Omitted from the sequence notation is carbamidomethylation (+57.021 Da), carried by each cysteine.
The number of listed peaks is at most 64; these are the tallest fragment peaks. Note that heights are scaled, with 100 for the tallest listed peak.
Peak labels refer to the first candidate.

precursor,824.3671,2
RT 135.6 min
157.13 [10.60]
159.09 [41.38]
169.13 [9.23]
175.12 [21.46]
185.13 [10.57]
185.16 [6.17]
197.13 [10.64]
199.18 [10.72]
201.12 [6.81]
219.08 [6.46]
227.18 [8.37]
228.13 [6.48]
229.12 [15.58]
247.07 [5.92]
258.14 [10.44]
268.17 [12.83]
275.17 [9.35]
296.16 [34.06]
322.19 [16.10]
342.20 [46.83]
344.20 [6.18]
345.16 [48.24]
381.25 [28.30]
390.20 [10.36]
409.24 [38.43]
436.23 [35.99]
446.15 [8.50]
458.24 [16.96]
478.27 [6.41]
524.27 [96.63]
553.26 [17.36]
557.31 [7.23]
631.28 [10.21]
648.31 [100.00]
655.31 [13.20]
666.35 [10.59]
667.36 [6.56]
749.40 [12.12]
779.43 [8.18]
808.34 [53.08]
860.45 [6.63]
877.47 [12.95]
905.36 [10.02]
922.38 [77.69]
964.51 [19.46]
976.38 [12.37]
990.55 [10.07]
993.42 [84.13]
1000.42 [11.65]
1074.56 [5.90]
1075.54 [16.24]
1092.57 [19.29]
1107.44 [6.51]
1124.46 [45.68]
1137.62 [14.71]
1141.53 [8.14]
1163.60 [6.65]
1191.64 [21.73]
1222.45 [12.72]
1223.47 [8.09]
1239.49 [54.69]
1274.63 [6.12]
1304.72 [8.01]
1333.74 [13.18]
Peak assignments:
175.12 y1 +R
322.19 y2 +F
436.23 y3 +N
648.31 y5 +PD
808.34 y6 +C
922.38 y7 +N
993.42 y8 +A
1124.46 y9 +M
1239.49 y10 +D
296.16 b3 +[Gln->pyro-Glu]-QAL
409.24 b4 +L
524.27 b5 +D
655.31 b6 +M
1000.42 b9 +ANC
631.28 y5-NH3
905.36 y7-NH3
976.38 y8-NH3
268.17 a3
381.25 a4
157.13 internal AL-CO
185.13 internal AL
199.18 internal LL-CO
201.12 internal LD-CO
219.08 internal DM-CO
227.18 internal LL
229.12 internal LD
247.07 internal DM
342.20 internal LLD
Peptide: [Gln->pyro-Glu]-QALLDMANCPDNFR (99%)
Calculated monoisotopic mass: 1646.7181 Da
Precursor mass error: +0.9 ppm
Intensity explained: 66%
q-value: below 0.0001
Protein match: Uncharacterized protein aq_591 (aq_591, O66853)
Residues: 286-299
Protein's organism: Aquifex aeolicus

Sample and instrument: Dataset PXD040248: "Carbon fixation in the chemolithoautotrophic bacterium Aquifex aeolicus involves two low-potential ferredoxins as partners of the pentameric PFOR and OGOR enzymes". Source organism: Aquifex aeolicus. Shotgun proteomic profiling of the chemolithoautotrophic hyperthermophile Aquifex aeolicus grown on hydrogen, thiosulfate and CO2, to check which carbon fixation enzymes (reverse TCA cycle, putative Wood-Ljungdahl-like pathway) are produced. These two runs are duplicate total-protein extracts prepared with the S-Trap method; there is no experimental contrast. Digestion protease: trypsin. The fragmentation method was HCD, and the measurements were made on Q Exactive.